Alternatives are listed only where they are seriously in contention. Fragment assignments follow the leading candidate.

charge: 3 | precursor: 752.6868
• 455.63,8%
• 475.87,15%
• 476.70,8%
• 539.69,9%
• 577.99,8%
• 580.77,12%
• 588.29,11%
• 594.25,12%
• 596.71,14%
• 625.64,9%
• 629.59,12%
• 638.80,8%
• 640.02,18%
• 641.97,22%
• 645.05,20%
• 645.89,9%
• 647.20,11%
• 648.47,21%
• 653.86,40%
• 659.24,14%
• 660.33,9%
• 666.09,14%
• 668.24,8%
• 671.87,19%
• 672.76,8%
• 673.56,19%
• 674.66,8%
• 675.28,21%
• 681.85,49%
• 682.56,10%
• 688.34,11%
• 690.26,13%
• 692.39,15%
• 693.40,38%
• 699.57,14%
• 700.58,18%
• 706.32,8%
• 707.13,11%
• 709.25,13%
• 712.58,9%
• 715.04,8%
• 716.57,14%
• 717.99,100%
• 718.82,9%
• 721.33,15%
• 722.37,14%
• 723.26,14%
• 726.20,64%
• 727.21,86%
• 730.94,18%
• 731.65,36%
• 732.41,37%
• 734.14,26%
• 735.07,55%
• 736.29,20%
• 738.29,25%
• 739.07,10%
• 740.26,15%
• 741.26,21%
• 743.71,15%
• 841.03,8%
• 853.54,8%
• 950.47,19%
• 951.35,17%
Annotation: none
ID: none found

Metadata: Protease: trypsin. Fragmentation was carried out by CID. The fragment scans are low resolution (about ±0.5 m/z).